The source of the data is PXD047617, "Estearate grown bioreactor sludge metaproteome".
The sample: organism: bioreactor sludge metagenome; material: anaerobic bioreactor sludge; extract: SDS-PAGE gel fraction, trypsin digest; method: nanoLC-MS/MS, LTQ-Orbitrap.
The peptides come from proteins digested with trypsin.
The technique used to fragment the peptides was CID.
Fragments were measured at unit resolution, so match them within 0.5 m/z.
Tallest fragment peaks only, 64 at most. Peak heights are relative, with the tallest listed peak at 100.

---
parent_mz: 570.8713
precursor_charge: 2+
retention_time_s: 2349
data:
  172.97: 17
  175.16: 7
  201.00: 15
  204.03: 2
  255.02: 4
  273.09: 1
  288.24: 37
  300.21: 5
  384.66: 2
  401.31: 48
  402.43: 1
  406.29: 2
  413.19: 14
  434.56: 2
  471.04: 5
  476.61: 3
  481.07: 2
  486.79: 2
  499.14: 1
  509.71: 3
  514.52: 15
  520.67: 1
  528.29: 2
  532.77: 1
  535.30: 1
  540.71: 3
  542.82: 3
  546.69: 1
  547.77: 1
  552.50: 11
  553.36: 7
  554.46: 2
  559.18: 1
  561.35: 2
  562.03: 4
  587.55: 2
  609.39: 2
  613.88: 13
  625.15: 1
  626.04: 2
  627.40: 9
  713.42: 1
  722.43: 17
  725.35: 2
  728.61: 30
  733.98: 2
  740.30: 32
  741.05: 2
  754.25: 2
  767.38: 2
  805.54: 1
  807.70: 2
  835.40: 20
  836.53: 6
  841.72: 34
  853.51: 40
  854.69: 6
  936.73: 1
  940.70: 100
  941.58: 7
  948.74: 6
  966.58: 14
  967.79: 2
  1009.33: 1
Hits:
- TVVLDVLLLR (99%)
Modified residues: none
Formula: C53H97N13O14
Calculated mass: 1139.7278 Da
Precursor error: +0.2 ppm
Explained intensity: 83%
Neutral mass: 1139.728 Da
What each peak is: 175.16 -> y1 +R | 288.24 -> y2 +L | 401.31 -> y3 +L | 514.52 -> y4 +L | 728.61 -> y6 +DV | 841.72 -> y7 +L | 940.70 -> y8 +V | 471.04 -> y8 2+ | 201.00 -> b2 +TV | 300.21 -> b3 +V | 413.19 -> b4 +L | 528.29 -> b5 +D | 627.40 -> b6 +V | 740.30 -> b7 +L | 853.51 -> b8 +L | 966.58 -> b9 +L | 722.43 -> b7-H2O | 835.40 -> b8-H2O | 948.74 -> b9-H2O | 172.97 -> a2 | 562.03 -> p-H2O 2+ | 402.43 -> y3 isotope | 836.53 -> b8-H2O isotope | 854.69 -> b8 isotope | 941.58 -> y8 isotope